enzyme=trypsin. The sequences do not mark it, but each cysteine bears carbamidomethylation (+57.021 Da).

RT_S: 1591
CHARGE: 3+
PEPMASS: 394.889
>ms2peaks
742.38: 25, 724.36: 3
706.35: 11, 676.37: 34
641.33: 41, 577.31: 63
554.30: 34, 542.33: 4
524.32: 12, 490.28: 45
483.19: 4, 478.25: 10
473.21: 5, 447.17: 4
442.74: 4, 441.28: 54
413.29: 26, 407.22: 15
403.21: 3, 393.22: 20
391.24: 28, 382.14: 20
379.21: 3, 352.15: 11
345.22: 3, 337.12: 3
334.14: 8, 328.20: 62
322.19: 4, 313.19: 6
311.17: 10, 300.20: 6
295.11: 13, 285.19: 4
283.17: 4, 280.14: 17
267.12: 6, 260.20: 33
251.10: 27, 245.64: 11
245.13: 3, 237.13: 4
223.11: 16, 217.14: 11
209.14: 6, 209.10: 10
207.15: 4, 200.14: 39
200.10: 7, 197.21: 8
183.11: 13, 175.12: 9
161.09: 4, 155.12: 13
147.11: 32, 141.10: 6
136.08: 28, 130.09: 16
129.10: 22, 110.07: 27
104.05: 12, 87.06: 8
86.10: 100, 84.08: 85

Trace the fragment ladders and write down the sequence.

In neutral form, the 3+ precursor at m/z 394.889 has a mass of 1181.645 Da.

y ladder (C-terminus first), start = water + proton (19.018):
y1 147.11: +128.09 = K
y2 260.20: +113.09 = L/I
y3 391.24: +131.04 = M
y4 554.30: +163.06 = Y
y5 641.33: +87.03 = S
y6 742.38: +101.05 = T
Gap between the last y ion and the whole peptide (MH+): 440.27 = an open gap

b series read N-terminus first; origin at a proton (1.007):
b2 200.14: +199.13 = a gap that could be A + K
b? 328.20: +128.06 = a gap that could be Q, or A + G
b? 441.28: +113.08 = L/I
b? 542.33: +101.05 = T

Result: (199.13 Da)(128.06 Da)LTSYMLK, incomplete where a mass is shown. L is written for L/I.

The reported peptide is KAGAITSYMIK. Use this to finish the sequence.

Gap 199.13 -> KA (199.132)
Gap 128.06 -> GA (128.059)
Calculated mass 1181.648 Da; observed 1181.645 Da.

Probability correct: 99%
Fragment assignments: {"y1": 147.11, "y2": 260.20, "y3": 391.24, "y4": 554.30, "y5": 641.33, "y6": 742.38, "b2": 200.14, "b4": 328.20, "b5": 441.28, "b6": 542.33, "y1-H2O": 129.10, "y1-NH3": 130.09, "b2-NH3": 183.11, "b4-NH3": 311.17, "b6-H2O": 524.32, "a4": 300.20, "a5": 413.29, "internal AGA": 200.10, "internal MI-CO": 217.14, "internal SY-CO": 223.11, "internal MI": 245.13, "internal SY": 251.10, "internal YM-CO": 267.12, "internal YM": 295.11, "internal AGAI": 313.19, "internal TSY-H2O": 334.14, "internal TSY": 352.15, "internal SYM": 382.14, "internal TSYM": 483.19, "imm. K-NH3": 84.08, "imm. L/I": 86.10, "imm. M": 104.05, "imm. Y": 136.08}
Looks chimeric with: NLAAHVSPAFR (3+), giving y1 175.12, y2 322.19, y3 393.22, y4 490.28, y5 577.31, y6 676.37